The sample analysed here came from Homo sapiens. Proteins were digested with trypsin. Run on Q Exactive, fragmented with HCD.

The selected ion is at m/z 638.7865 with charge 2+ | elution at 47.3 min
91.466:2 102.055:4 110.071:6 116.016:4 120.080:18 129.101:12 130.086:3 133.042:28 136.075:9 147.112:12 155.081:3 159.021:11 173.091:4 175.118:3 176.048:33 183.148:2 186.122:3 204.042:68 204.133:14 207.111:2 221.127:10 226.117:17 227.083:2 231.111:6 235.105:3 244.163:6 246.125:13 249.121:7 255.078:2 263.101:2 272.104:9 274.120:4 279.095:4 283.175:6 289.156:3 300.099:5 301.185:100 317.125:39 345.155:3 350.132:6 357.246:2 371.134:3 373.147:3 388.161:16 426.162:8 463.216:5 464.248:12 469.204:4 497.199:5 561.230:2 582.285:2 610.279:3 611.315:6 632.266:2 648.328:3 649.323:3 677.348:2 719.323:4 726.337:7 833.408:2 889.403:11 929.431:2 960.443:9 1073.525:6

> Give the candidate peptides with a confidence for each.
[Carbamyl]-C[Carbamidomethyl]LAYDFYPGK
Confidence: 0.90
Other contenders: none

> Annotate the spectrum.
[(301.185, "y3"), (204.042, "b1"), (317.125, "b2"), (176.048, "a1"), (133.042, "immonium C(cam)"), (120.080, "immonium F"), (388.161, "b3"), (204.133, "y2"), (129.101, "y1-H2O"), (464.248, "y4"), (147.112, "y1"), (889.403, "y7"), (136.075, "immonium Y"), (960.443, "y8"), (426.162, "int. YDF"), (726.337, "y6"), (611.315, "y5"), (350.132, "int. AYD"), (283.175, "y3-H2O"), (1073.525, "y9"), (497.199, "int. AYDF"), (463.216, "int. LAYD"), (279.095, "int. YD"), (235.105, "int. AY"), (155.081, "int. PG"), (130.086, "y1-NH3"), (186.122, "y2-H2O"), (263.101, "int. DF"), (207.111, "int. AY-CO")]

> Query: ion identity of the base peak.
m/z: 301.185 | Ion: y3 | Description: the last 3 residues (PGK), charge 1+

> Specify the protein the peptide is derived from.
Zinc-alpha-2-glycoprotein (AZGP1, P25311), residues 225 to 234.